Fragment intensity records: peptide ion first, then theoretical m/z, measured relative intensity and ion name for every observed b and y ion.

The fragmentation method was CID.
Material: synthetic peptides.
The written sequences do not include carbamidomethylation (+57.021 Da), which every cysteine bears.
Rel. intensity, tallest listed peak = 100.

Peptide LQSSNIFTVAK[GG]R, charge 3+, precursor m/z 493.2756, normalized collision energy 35
m=175.119 i=4 <y(1)>
m=242.150 i=21 <b(2)>
m=244.651 i=1 <y(3)(2+)>
m=294.185 i=7 <y(4)(2+)>
m=329.182 i=2 <b(3)>
m=344.709 i=14 <y(5)(2+)>
m=417.257 i=13 <y(2)>
m=418.243 i=21 <y(6)(2+)>
m=474.785 i=8 <y(7)(2+)>
m=488.294 i=26 <y(3)>
m=530.257 i=6 <b(5)>
m=531.806 i=4 <y(8)(2+)>
m=575.322 i=4 <y(9)(2+)>
m=587.362 i=20 <y(4)>
m=618.838 i=100 <y(10)(2+)>
m=643.341 i=24 <b(6)>
m=652.354 i=1 <b(11)(2+)>
m=682.868 i=7 <y(11)(2+)>
m=688.410 i=35 <y(5)>
m=790.409 i=5 <b(7)>
m=835.478 i=7 <y(6)>
m=891.457 i=2 <b(8)>
m=990.525 i=1 <b(9)>

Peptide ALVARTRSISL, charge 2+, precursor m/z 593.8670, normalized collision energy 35
m=185.128 i=20 <b(2)>
m=219.134 i=27 <y(2)>
m=284.197 i=20 <b(3)>
m=384.746 i=40 <b(7)(2+)>
m=419.250 i=33 <y(4)>
m=428.262 i=53 <b(8)(2+)>
m=452.272 i=7 <y(8)(2+)>
m=484.804 i=40 <b(9)(2+)>
m=501.806 i=13 <y(9)(2+)>
m=511.335 i=33 <b(5)>
m=528.320 i=100 <b(10)(2+)>
m=558.348 i=33 <y(10)(2+)>
m=575.351 i=100 <y(5)>
m=612.383 i=7 <b(6)>
m=676.399 i=53 <y(6)>
m=768.484 i=20 <b(7)>
m=832.500 i=27 <y(7)>
m=855.516 i=7 <b(8)>

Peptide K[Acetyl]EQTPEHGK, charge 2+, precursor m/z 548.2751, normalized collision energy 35
m=204.134 i=4 <y(2)>
m=265.134 i=1 <b(4)(2+)>
m=300.155 i=15 <b(2)>
m=313.661 i=3 <b(5)(2+)>
m=341.193 i=3 <y(3)>
m=378.182 i=1 <b(6)(2+)>
m=428.214 i=14 <b(3)>
m=463.222 i=2 <y(8)(2+)>
m=470.236 i=93 <y(4)>
m=529.262 i=100 <b(4)>
m=567.289 i=47 <y(5)>
m=626.314 i=4 <b(5)>
m=668.336 i=25 <y(6)>
m=755.357 i=9 <b(6)>
m=796.395 i=28 <y(7)>
m=892.416 i=17 <b(7)>
m=925.437 i=4 <y(8)>
m=949.437 i=3 <b(8)>

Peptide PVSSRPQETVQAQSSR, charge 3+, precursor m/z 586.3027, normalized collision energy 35
m=197.128 i=3 <b(2)>
m=349.183 i=2 <y(3)>
m=441.227 i=2 <b(8)(2+)>
m=477.242 i=4 <y(4)>
m=491.751 i=7 <b(9)(2+)>
m=527.294 i=4 <b(5)>
m=541.285 i=8 <b(10)(2+)>
m=548.279 i=9 <y(5)>
m=605.315 i=5 <b(11)(2+)>
m=615.807 i=2 <y(11)(2+)>
m=640.833 i=3 <b(12)(2+)>
m=676.337 i=13 <y(6)>
m=693.858 i=1 <y(12)(2+)>
m=704.863 i=1 <b(13)(2+)>
m=737.374 i=4 <y(13)(2+)>
m=775.406 i=2 <y(7)>
m=780.890 i=100 <y(14)(2+)>
m=830.424 i=15 <y(15)(2+)>
m=881.448 i=1 <b(8)>
m=982.495 i=1 <b(9)>
m=1081.564 i=1 <b(10)>

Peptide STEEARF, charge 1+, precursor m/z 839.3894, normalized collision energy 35
m=322.187 i=11 <y(2)>
m=393.224 i=100 <y(3)>
m=447.172 i=9 <b(4)>
m=518.209 i=9 <b(5)>
m=522.267 i=64 <y(4)>
m=651.310 i=7 <y(5)>
m=674.310 i=69 <b(6)>
m=752.357 i=2 <y(6)>

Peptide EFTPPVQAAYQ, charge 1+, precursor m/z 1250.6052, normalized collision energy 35
m=580.273 i=3 <y(5)>
m=776.394 i=2 <y(7)>
m=799.398 i=7 <b(7)>
m=870.436 i=12 <b(8)>
m=873.446 i=100 <y(8)>
m=941.473 i=22 <b(9)>
m=974.494 i=18 <y(9)>
m=1104.536 i=44 <b(10)>

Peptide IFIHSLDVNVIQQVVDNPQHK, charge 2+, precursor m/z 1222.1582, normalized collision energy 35
m=412.230 i=5 <y(3)>
m=509.283 i=33 <y(4)>
m=511.303 i=6 <b(4)>
m=596.807 i=2 <y(10)(2+)>
m=598.335 i=13 <b(5)>
m=623.326 i=83 <y(5)>
m=653.349 i=2 <y(11)(2+)>
m=690.388 i=2 <b(12)(2+)>
m=711.419 i=16 <b(6)>
m=738.353 i=28 <y(6)>
m=759.905 i=2 <y(13)(2+)>
m=809.439 i=5 <y(14)(2+)>
m=826.446 i=47 <b(7)>
m=837.421 i=31 <y(7)>
m=866.952 i=2 <y(15)(2+)>
m=925.514 i=34 <b(8)>
m=936.490 i=26 <y(8)>
m=968.020 i=20 <b(17)(2+)>
m=1035.540 i=42 <y(18)(2+)>
m=1039.557 i=19 <b(9)>
m=1064.548 i=16 <y(9)>
m=1138.625 i=55 <b(10)>
m=1165.616 i=7 <y(20)(2+)>
m=1192.607 i=30 <y(10)>
m=1251.710 i=41 <b(11)>
m=1305.691 i=47 <y(11)>
m=1379.768 i=26 <b(12)>
m=1404.759 i=19 <y(12)>
m=1507.827 i=31 <b(13)>
m=1518.802 i=47 <y(13)>
m=1606.895 i=28 <b(14)>
m=1617.871 i=60 <y(14)>
m=1705.964 i=35 <b(15)>
m=1732.898 i=30 <y(15)>
m=1820.990 i=100 <b(16)>
m=1845.982 i=15 <y(16)>
m=1933.014 i=23 <y(17)>
m=1935.033 i=42 <b(17)>